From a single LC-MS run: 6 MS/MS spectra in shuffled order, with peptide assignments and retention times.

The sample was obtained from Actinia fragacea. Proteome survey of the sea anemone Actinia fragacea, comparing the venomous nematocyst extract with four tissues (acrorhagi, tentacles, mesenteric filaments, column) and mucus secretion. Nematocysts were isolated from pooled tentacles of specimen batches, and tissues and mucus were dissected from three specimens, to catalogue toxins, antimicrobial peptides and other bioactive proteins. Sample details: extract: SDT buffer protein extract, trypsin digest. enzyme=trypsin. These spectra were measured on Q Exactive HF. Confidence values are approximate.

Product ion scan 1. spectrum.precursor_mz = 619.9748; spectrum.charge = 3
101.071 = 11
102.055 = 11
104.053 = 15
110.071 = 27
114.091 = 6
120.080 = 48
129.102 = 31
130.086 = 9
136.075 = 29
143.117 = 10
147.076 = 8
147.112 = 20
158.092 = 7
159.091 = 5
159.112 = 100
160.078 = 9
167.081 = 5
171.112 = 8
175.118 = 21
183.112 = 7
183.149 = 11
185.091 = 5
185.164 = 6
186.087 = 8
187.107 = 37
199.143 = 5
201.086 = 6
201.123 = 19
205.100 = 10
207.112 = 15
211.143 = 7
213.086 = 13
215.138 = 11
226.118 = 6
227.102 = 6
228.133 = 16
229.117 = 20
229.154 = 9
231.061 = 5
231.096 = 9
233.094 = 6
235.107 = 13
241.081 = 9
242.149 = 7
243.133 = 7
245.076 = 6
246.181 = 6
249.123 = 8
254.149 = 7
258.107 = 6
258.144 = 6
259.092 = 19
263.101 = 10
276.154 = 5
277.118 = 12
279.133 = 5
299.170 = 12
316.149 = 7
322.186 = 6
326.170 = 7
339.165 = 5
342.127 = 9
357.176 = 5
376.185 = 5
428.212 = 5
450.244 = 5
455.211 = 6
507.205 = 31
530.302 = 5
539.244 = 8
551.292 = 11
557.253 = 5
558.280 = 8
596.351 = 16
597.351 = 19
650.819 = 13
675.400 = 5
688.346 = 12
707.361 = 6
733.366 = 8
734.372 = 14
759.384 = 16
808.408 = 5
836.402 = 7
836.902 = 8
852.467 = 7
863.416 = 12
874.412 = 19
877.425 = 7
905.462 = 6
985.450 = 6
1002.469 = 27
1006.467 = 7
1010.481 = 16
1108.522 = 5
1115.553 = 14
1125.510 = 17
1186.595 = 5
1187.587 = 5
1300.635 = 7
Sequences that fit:
1. SVEEINALQDAHTQFR - 99%
Interpreted peaks: {"101.071": "imm. Q", "102.055": "imm. E", "110.071": "imm. H", "120.080": "imm. F", "158.092": "y1-17", "159.112": "a2", "175.118": "y1", "187.107": "b2", "299.170": "int(INA)", "316.149": "b3", "322.186": "y2", "339.165": "int(EIN-18)", "357.176": "int(EIN)", "428.212": "int(EINA)", "450.244": "y3", "551.292": "y4", "558.280": "b5", "650.819": "y11(2+)", "688.346": "y5", "707.361": "y12(2+)", "759.384": "y6", "836.402": "y14(2+)", "836.902": "y14(2+) isotope", "874.412": "y7", "877.425": "y15-17(2+)", "985.450": "y8-17", "1002.469": "y8", "1115.553": "y9", "1186.595": "y10", "1300.635": "y11"}
Recorded at 40.6 min

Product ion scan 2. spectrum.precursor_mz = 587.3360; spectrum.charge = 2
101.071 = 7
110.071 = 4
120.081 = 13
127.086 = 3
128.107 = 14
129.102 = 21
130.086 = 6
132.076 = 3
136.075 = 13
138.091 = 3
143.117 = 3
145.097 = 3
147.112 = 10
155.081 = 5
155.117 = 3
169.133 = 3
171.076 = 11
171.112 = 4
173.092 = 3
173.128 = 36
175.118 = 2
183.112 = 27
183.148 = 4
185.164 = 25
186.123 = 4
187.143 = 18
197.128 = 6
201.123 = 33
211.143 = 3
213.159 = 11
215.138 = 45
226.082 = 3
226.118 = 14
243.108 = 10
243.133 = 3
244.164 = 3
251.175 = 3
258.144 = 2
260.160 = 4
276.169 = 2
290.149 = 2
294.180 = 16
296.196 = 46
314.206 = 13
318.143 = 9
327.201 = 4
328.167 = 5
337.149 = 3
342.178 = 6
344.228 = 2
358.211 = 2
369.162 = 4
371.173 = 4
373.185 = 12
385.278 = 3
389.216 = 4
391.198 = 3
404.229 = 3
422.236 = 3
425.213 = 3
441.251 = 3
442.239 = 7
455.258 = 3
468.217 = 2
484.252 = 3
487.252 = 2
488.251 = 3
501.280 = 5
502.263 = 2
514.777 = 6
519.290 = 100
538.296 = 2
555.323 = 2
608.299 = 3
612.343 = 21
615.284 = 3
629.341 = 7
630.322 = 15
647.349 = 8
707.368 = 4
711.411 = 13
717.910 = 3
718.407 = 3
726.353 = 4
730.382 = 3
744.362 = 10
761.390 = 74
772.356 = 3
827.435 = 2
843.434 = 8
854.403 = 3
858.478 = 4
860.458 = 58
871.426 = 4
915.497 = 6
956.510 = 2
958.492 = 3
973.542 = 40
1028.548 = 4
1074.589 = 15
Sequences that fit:
1. VTLVNQPQFK - 99%
Interpreted peaks: {"101.071": "imm. Q", "120.081": "imm. F", "129.102": "y1-18", "130.086": "y1-17", "147.112": "y1", "173.128": "a2", "183.112": "b2-18", "185.164": "int(LV-28)", "187.143": "int(TL-28)", "197.128": "int(TL-18)", "201.123": "b2", "213.159": "int(LV)", "215.138": "int(TL)", "226.118": "int(QP)", "243.108": "int(NQ)", "276.169": "y2-18", "294.180": "y2", "296.196": "b3-18", "314.206": "b3", "327.201": "int(LVN)", "342.178": "int(VNQ)", "373.185": "int(PQF)", "404.229": "y3-18", "422.236": "y3", "455.258": "int(LVNQ)", "468.217": "int(NQPQ)", "501.280": "y4-18", "502.263": "y4-17", "519.290": "y4", "630.322": "y5-17", "647.349": "y5", "744.362": "y6-17", "761.390": "y6", "843.434": "y7-17", "860.458": "y7", "956.510": "y8-17", "973.542": "y8", "1074.589": "y9"}
Recorded at 34.6 min

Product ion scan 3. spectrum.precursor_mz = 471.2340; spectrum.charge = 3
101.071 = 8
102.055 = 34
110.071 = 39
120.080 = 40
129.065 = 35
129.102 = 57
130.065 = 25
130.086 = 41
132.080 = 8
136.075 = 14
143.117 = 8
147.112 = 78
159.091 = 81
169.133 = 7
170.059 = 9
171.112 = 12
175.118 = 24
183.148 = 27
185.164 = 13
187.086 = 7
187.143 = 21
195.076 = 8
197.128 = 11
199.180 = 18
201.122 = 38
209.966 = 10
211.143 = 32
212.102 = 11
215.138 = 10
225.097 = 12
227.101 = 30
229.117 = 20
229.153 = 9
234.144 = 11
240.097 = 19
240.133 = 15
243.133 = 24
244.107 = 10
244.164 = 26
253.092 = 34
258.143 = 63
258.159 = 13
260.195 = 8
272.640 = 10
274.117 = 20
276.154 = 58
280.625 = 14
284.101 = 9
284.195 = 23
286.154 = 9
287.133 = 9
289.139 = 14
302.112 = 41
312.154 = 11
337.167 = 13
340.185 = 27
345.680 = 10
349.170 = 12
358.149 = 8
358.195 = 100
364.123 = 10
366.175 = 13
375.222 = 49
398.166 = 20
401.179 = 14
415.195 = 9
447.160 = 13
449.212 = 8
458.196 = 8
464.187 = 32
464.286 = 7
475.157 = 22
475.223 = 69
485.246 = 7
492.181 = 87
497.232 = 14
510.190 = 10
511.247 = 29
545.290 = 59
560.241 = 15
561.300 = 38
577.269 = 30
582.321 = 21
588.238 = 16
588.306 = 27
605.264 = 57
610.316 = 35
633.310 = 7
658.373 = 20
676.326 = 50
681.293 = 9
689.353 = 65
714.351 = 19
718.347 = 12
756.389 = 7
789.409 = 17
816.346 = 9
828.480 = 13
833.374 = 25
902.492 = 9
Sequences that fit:
1. EQDHIIDWVEK - 99%
Interpreted peaks: {"101.071": "imm. Q", "102.055": "a1", "110.071": "imm. H", "129.102": "y1-18", "130.086": "y1-17", "147.112": "y1", "159.091": "imm. W", "240.097": "b2-18", "258.143": "y2-18", "272.640": "y4-17(2+)", "276.154": "y2", "358.195": "y3-17", "366.175": "int(DHI)", "375.222": "y3", "401.179": "int(DWV)", "415.195": "int(IDW)", "492.181": "b4-18", "510.190": "b4", "561.300": "y4", "605.264": "b5-18", "633.310": "y10-17(2+)", "676.326": "y5", "718.347": "b6-18", "789.409": "y6", "833.374": "b7-18", "902.492": "y7"}
Recorded at 41.6 min

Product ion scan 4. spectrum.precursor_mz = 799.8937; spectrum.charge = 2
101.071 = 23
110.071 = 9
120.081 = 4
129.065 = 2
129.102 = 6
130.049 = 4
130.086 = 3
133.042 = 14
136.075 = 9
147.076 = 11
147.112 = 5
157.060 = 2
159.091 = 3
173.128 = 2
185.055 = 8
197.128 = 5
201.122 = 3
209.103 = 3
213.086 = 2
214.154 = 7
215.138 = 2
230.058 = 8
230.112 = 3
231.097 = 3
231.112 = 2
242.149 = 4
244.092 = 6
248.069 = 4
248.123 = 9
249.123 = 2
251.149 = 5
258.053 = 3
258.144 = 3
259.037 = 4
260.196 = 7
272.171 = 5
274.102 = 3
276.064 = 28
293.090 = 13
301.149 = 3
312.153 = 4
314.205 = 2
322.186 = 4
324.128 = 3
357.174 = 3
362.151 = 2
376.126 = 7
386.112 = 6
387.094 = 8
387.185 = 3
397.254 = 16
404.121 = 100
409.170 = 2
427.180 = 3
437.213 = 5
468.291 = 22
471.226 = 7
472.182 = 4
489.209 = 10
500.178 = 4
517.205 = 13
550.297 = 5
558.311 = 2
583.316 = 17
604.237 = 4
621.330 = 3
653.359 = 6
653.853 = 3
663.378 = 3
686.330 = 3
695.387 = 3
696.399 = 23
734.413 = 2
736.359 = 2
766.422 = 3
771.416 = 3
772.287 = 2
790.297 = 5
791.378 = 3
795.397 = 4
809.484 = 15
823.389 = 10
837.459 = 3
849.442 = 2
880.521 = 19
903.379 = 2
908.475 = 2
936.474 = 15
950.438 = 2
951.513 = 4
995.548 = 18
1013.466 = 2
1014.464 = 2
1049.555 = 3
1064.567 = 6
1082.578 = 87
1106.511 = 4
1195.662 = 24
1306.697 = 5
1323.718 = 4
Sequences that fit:
1. C(+57.02)DQISDAILDAHLK - 99%
Interpreted peaks: {"101.071": "imm. Q", "110.071": "imm. H", "129.102": "y1-18", "130.086": "y1-17", "133.042": "a1", "147.112": "y1", "173.128": "int(IS-28)", "201.122": "int(IS)", "209.103": "int(AH)", "214.154": "int(QI-28)", "242.149": "int(QI)", "244.092": "int(DQ)", "248.069": "a2", "251.149": "int(HL)", "258.053": "b2-18", "260.196": "y2", "274.102": "int(SDA)", "276.064": "b2", "322.186": "int(AHL)", "324.128": "int(DAH)", "357.174": "int(DQI)", "376.126": "a3", "386.112": "b3-18", "387.094": "b3-17", "387.185": "int(ISDA)", "397.254": "y3", "404.121": "b3", "437.213": "int(LDAH)", "468.291": "y4", "489.209": "a4", "500.178": "b4-17", "517.205": "b4", "583.316": "y5", "604.237": "b5", "653.359": "y12-18(2+)", "653.853": "y12-17(2+)", "696.399": "y6", "772.287": "b7-18", "790.297": "b7", "791.378": "prec-17(2+)", "809.484": "y7", "880.521": "y8", "903.379": "b8", "995.548": "y9", "1064.567": "y10-18", "1082.578": "y10", "1195.662": "y11", "1306.697": "y12-17", "1323.718": "y12"}
Recorded at 47.9 min

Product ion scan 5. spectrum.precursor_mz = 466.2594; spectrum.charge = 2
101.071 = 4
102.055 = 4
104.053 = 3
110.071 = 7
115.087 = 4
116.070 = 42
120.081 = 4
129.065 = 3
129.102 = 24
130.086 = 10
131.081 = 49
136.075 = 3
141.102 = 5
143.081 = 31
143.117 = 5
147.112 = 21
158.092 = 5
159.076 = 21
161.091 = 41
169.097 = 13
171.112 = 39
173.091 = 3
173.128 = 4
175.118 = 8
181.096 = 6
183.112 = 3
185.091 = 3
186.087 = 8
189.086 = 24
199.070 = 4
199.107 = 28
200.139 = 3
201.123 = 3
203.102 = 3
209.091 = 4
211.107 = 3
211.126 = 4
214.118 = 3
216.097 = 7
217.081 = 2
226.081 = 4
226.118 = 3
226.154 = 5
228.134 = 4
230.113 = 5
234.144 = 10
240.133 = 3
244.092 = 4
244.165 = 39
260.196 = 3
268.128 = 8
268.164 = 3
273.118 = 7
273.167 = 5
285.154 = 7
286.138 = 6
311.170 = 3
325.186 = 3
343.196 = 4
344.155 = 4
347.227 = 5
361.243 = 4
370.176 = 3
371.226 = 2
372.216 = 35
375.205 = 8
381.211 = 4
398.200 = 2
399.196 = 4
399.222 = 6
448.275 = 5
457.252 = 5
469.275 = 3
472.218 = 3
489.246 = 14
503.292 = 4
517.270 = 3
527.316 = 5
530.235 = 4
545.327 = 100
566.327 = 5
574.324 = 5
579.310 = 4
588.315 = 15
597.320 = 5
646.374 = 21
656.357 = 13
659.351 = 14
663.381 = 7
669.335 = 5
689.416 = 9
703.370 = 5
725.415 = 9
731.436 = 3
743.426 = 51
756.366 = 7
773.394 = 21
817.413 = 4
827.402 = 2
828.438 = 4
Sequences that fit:
1. STPTPSTLK - 99%
Interpreted peaks: {"129.102": "y1-18", "130.086": "y1-17", "147.112": "y1", "161.091": "a2", "189.086": "b2", "260.196": "y2", "268.128": "b3-18", "273.167": "y5(2+)", "286.138": "b3", "361.243": "y3", "372.216": "y7(2+)", "399.222": "int(PSTL)", "448.275": "y4", "457.252": "prec-18(2+)", "527.316": "y5-18", "545.327": "y5", "597.320": "int(PTPSTL)", "646.374": "y6", "725.415": "y7-18", "743.426": "y7"}
Recorded at 15.0 min

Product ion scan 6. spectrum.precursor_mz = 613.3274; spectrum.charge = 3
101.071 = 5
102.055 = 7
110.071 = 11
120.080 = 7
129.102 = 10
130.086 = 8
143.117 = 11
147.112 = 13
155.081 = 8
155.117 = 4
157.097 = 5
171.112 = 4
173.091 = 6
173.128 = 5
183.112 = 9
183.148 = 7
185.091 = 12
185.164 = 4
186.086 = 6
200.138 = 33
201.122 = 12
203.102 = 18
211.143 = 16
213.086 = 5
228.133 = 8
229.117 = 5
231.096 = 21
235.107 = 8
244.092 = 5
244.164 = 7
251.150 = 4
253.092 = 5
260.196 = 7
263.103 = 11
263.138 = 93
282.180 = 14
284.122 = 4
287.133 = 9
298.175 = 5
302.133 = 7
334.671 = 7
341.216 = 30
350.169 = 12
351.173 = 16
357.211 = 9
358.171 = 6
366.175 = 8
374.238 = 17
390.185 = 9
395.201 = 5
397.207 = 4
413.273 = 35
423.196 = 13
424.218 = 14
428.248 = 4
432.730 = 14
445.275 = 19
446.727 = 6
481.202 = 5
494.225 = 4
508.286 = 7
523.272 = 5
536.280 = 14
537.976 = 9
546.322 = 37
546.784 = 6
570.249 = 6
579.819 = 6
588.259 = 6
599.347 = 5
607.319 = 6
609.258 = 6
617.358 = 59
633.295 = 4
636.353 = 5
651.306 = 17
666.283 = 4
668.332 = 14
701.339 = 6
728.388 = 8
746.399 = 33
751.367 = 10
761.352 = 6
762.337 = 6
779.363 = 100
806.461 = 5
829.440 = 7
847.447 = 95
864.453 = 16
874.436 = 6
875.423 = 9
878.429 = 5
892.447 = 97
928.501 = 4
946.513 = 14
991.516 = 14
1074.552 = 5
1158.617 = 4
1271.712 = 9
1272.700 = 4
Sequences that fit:
1. GIDHIDQLVTEATANIK - 99%
Interpreted peaks: {"101.071": "imm. Q", "102.055": "imm. E", "110.071": "imm. H", "129.102": "y1-18", "130.086": "y1-17", "143.117": "a2", "147.112": "y1", "155.081": "int(AT-18)", "171.112": "b2", "173.091": "int(AT)", "173.128": "int(VT-28)", "183.112": "int(VT-18)", "186.086": "int(AN)", "200.138": "int(NI-28)", "201.122": "int(VT)", "203.102": "int(TE-28)", "213.086": "int(TE-18)", "228.133": "int(NI)", "229.117": "int(ID)", "231.096": "int(TE)", "244.092": "int(DQ)", "251.150": "int(HI)", "253.092": "int(DH)", "260.196": "y2", "284.122": "int(TEA-18)", "287.133": "int(TAN)", "302.133": "int(TEA)", "341.216": "int(QLV)", "357.211": "y3-17", "358.171": "int(ATAN)", "366.175": "int(IDH)", "374.238": "y3", "390.185": "b7(2+)", "395.201": "a4", "423.196": "b4", "428.248": "y4-17", "445.275": "y4", "446.727": "b8(2+)", "481.202": "int(DHID)", "508.286": "a5", "536.280": "b5", "546.322": "y5", "546.784": "b10(2+)", "599.347": "y6-18", "607.319": "prec-18(3+)", "617.358": "y6", "633.295": "b6-18", "651.306": "b6", "728.388": "y7-18", "746.399": "y7", "751.367": "a7", "761.352": "b7-18", "762.337": "b7-17", "779.363": "b7", "829.440": "y8-18", "847.447": "y8", "864.453": "a8", "874.436": "b8-18", "875.423": "b8-17", "892.447": "b8", "928.501": "y9-18", "946.513": "y9", "991.516": "b9", "1074.552": "b10-18"}
Recorded at 61.7 min